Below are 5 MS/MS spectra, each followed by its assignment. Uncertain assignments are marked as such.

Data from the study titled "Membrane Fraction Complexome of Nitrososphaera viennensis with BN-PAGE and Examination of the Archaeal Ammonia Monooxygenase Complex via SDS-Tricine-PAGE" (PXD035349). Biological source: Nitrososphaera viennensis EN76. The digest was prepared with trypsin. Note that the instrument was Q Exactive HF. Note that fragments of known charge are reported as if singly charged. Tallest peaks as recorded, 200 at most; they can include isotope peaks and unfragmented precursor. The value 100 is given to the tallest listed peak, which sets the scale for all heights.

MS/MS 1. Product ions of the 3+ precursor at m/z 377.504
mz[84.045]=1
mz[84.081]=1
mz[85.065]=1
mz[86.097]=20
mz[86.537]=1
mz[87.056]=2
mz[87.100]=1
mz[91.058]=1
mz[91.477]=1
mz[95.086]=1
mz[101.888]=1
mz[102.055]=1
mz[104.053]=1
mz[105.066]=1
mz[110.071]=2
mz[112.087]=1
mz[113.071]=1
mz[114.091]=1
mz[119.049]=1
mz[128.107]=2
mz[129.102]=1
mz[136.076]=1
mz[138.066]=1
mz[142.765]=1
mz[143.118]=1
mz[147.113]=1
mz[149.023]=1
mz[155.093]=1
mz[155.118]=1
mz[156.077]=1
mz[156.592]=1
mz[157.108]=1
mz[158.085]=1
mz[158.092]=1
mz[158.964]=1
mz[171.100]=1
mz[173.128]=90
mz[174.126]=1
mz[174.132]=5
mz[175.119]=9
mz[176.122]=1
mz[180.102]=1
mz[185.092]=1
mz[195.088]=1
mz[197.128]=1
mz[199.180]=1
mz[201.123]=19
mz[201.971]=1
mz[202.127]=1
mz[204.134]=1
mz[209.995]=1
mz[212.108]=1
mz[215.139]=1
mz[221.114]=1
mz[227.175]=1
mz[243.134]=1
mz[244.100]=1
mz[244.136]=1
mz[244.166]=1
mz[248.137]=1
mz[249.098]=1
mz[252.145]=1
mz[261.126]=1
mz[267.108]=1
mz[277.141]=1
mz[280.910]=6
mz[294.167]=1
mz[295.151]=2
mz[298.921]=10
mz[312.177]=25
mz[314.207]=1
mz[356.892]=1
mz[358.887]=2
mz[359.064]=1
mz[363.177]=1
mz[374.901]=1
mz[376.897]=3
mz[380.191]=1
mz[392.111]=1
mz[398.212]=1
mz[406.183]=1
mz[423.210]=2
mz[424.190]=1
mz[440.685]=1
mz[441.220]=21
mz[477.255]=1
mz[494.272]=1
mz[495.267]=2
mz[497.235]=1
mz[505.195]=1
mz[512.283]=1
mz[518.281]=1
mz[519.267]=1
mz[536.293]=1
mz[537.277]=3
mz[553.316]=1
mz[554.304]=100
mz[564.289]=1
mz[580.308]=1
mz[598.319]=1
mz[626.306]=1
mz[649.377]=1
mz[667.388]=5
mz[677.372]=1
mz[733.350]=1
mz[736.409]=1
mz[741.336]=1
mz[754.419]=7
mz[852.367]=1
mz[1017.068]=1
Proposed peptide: IMEDM(ox)PGHGK - about even or IM(ox)EDMPGHGK - less likely
Precursor neutral mass: 1129.490 Da
Peak labels, taking the likeliest candidate:
m/z 147.113: y1
m/z 204.134: y2
m/z 171.100: y3++
m/z 398.212: y4
m/z 495.267: y5
m/z 248.137: y5++
m/z 129.102: y1-H2O
m/z 84.045: imm(E-H2O)
m/z 84.081: imm(K-NH3)
m/z 86.097: imm(L/I)
m/z 102.055: imm(E)
m/z 104.053: imm(M)
m/z 110.071: imm(H)
m/z 87.100: imm(L/I) isotope

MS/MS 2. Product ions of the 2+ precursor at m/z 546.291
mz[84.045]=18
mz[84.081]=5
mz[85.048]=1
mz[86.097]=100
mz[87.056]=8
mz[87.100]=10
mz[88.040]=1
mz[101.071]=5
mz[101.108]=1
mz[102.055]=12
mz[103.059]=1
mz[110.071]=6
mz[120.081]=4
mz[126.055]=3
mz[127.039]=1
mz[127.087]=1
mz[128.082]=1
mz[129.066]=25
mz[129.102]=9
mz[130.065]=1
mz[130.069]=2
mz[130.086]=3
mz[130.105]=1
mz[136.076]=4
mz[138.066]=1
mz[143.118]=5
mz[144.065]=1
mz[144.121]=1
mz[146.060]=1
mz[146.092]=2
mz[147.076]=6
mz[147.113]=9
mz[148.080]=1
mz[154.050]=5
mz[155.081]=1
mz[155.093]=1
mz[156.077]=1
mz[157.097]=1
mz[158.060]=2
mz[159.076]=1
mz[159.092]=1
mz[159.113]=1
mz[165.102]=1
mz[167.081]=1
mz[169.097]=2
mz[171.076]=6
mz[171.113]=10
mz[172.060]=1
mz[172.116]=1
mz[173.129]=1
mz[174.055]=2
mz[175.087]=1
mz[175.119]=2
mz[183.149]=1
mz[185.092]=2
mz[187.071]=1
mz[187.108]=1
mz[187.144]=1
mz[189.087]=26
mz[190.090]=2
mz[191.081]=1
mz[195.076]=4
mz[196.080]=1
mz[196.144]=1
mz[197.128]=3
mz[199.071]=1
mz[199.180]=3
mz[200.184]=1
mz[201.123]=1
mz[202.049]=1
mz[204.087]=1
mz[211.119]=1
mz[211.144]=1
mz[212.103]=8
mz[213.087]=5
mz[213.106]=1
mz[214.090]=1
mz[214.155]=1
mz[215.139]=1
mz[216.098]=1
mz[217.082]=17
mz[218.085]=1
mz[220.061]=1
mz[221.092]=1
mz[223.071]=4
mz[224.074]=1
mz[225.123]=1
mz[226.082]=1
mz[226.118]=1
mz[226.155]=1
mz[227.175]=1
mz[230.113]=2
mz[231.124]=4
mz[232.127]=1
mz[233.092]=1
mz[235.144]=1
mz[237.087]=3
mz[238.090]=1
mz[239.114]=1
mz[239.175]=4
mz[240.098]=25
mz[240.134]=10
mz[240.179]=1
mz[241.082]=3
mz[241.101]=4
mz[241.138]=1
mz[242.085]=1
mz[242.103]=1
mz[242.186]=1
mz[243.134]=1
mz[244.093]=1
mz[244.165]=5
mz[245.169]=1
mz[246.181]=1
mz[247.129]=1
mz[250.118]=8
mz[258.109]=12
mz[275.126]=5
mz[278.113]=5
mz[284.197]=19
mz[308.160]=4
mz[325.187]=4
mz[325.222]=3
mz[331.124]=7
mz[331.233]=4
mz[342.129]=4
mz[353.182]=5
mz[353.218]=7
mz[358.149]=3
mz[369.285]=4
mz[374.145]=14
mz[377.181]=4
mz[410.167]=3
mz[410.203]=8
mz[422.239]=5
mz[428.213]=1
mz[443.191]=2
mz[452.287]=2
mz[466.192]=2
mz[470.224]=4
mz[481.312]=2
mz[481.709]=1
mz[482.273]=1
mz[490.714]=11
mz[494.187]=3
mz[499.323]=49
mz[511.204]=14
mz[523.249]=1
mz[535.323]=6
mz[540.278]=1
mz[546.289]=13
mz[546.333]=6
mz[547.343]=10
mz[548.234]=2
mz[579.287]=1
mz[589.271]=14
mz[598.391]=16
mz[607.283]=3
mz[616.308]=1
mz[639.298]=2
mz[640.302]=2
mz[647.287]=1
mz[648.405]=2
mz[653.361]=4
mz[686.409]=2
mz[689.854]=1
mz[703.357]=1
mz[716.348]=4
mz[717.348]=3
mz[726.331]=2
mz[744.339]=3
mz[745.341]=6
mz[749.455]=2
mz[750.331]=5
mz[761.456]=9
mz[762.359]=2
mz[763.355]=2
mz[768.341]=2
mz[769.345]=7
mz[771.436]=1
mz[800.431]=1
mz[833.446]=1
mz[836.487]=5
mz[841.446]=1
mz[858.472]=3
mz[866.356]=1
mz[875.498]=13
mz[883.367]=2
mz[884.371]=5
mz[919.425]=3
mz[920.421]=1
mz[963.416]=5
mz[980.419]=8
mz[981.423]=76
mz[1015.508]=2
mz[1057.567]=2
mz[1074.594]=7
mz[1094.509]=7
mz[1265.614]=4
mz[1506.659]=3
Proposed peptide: SENYVPAALK - almost certain
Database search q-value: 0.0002 | Precursor neutral mass: 1090.567 Da
Peak labels:
m/z 147.113: y1
m/z 331.233: y3
m/z 499.323: y5
m/z 598.391: y6
m/z 761.456: y7
m/z 875.498: y8
m/z 217.082: b2
m/z 331.124: b3
m/z 494.187: b4
m/z 129.102: y1-H2O
m/z 130.086: y1-NH3
m/z 242.186: y2-H2O
m/z 858.472: y8-NH3
m/z 199.071: b2-H2O
m/z 189.087: a2
m/z 466.192: a4
m/z 546.289: prec++
m/z 240.134: PAA internal
m/z 353.218: PAAL internal
m/z 377.181: NYV internal
m/z 84.045: imm(E-H2O)
m/z 84.081: imm(K-NH3)
m/z 86.097: imm(L/I)
m/z 87.056: imm(N)
m/z 101.108: imm(K)
m/z 102.055: imm(E)
m/z 136.076: imm(Y)
m/z 85.048: imm(E-H2O) isotope
m/z 87.100: imm(L/I) isotope
m/z 103.059: imm(E) isotope
m/z 190.090: a2 isotope
m/z 218.085: b2 isotope

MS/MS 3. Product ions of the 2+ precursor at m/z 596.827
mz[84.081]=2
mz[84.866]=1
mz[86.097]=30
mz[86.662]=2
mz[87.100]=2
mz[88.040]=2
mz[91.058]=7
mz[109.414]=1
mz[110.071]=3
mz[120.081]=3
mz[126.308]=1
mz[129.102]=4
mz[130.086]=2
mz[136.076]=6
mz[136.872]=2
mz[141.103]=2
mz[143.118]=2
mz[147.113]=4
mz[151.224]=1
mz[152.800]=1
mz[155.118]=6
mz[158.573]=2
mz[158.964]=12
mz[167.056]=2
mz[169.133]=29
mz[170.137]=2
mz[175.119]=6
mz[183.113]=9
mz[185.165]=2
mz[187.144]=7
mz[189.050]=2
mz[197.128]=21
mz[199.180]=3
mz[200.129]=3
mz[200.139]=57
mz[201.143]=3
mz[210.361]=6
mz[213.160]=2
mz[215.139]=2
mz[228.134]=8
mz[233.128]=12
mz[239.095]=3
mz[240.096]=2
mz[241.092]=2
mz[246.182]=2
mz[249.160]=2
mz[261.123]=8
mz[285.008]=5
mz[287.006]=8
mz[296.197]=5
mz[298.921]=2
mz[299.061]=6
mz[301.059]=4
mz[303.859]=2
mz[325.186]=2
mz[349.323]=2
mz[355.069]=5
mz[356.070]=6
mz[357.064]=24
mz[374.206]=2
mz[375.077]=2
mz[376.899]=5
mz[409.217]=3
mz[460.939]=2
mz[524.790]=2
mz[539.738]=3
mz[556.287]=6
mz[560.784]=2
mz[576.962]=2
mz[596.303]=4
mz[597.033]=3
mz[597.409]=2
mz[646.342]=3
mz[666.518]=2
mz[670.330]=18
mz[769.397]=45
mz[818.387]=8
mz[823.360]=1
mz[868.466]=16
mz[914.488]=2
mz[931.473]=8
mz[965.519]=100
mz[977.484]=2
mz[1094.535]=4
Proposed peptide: NLPVVNFAYR - almost certain
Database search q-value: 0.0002 | Precursor neutral mass: 1191.639 Da
Peak labels:
m/z 175.119: y1
m/z 409.217: y3
m/z 556.287: y4
m/z 670.330: y5
m/z 769.397: y6
m/z 868.466: y7
m/z 965.519: y8
m/z 228.134: b2
m/z 325.186: b3
m/z 200.139: a2
m/z 169.133: PV-CO internal
m/z 197.128: PV internal
m/z 296.197: PVV internal
m/z 86.097: imm(L/I)
m/z 120.081: imm(F)
m/z 136.076: imm(Y)
m/z 87.100: imm(L/I) isotope
m/z 170.137: PV-CO internal isotope
m/z 201.143: a2 isotope

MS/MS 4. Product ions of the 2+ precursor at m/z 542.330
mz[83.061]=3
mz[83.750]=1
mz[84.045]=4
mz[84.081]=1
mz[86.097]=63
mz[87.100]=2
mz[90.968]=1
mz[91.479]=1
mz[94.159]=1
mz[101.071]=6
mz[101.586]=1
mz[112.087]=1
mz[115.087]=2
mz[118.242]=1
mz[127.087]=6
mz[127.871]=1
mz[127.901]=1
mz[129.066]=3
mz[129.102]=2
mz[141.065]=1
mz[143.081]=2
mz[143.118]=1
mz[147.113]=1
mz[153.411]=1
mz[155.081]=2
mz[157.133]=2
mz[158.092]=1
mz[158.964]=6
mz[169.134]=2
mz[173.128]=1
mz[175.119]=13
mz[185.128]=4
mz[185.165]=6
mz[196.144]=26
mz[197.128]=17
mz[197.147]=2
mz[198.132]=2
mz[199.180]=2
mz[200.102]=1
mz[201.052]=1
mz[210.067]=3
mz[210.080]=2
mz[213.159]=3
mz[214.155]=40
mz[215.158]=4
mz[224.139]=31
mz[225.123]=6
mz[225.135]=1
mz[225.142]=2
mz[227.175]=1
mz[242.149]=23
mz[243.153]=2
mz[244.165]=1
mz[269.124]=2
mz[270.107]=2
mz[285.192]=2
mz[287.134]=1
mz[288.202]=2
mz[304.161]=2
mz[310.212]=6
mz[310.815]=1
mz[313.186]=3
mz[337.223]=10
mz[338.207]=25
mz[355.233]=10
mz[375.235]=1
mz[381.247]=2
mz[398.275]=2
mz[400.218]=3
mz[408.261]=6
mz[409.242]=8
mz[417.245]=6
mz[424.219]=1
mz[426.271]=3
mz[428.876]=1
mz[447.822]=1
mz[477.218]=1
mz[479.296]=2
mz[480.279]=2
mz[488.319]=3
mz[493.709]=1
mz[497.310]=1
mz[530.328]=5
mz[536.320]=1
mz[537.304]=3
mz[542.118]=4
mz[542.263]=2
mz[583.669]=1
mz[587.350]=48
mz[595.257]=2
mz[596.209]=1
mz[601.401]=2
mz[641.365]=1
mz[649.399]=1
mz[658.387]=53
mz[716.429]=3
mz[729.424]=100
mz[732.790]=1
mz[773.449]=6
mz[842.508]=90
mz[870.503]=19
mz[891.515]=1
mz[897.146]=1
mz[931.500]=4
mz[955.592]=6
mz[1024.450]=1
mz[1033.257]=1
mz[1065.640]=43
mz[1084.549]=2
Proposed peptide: QLIAAGLLER - almost certain
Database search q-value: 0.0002 | Precursor neutral mass: 1082.645 Da
Peak labels:
m/z 175.119: y1
m/z 304.161: y2
m/z 417.245: y3
m/z 530.328: y4
m/z 587.350: y5
m/z 658.387: y6
m/z 729.424: y7
m/z 842.508: y8
m/z 955.592: y9
m/z 242.149: b2
m/z 355.233: b3
m/z 426.271: b4
m/z 497.310: b5
m/z 158.092: y1-NH3
m/z 287.134: y2-NH3
m/z 400.218: y3-NH3
m/z 641.365: y6-NH3
m/z 224.139: b2-H2O
m/z 225.123: b2-NH3
m/z 337.223: b3-H2O
m/z 338.207: b3-NH3
m/z 408.261: b4-H2O
m/z 409.242: b4-NH3
m/z 479.296: b5-H2O
m/z 480.279: b5-NH3
m/z 536.320: b6-H2O
m/z 537.304: b6-NH3
m/z 649.399: b7-H2O
m/z 101.071: a1
m/z 214.155: a2
m/z 398.275: a4
m/z 115.087: AA-CO internal
m/z 129.066: AG internal
m/z 143.081: AA internal
m/z 157.133: IA-CO internal
m/z 185.128: IA internal
m/z 199.180: LI-CO internal
m/z 200.102: AAG internal
m/z 227.175: LI internal
m/z 313.186: IAAG internal
m/z 84.045: imm(E-H2O)
m/z 86.097: imm(L/I)
m/z 112.087: imm(R-NH3)
m/z 87.100: imm(L/I) isotope
m/z 215.158: a2 isotope
m/z 225.142: b2-H2O isotope
m/z 243.153: b2 isotope

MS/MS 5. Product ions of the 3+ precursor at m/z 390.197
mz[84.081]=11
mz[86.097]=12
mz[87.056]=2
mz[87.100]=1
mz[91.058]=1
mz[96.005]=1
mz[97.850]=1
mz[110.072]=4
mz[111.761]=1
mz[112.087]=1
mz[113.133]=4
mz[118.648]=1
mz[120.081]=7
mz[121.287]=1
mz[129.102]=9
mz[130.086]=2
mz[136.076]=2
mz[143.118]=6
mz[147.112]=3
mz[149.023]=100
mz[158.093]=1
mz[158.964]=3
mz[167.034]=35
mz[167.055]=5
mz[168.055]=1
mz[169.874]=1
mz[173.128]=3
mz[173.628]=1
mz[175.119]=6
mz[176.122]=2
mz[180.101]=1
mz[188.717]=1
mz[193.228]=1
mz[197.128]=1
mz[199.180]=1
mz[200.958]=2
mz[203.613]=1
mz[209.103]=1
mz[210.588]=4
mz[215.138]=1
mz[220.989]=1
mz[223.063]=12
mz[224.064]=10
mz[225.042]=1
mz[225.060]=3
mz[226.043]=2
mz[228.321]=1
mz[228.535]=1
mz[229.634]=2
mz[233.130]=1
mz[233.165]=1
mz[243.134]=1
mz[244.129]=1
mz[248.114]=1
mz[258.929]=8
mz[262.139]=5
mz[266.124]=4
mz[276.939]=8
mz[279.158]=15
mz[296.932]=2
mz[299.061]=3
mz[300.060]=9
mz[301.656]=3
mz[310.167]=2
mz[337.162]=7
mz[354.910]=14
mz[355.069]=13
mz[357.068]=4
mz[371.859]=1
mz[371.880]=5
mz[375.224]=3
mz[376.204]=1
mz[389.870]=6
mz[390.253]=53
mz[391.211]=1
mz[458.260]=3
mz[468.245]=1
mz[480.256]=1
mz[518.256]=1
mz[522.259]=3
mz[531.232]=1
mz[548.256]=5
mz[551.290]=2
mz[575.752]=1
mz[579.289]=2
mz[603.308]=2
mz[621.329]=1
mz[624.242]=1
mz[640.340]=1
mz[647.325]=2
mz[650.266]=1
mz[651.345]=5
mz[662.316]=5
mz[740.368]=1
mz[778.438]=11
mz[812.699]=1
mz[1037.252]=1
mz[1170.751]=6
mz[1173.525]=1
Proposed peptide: GAHAPNVM(ox)IDK - highly likely
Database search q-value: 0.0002 | Precursor neutral mass: 1167.569 Da
Peak labels:
m/z 147.112: y1
m/z 262.139: y2
m/z 375.224: y3
m/z 522.259: y4
m/z 621.329: y5
m/z 266.124: b3
m/z 337.162: b4
m/z 548.256: b6
m/z 647.325: b7
m/z 129.102: y1-H2O
m/z 130.086: y1-NH3
m/z 244.129: y2-H2O
m/z 458.260: y4-CH4SO
m/z 248.114: b3-H2O
m/z 531.232: b6-NH3
m/z 84.081: imm(K-NH3)
m/z 86.097: imm(L/I)
m/z 87.056: imm(N)
m/z 110.072: imm(H)
m/z 87.100: imm(L/I) isotope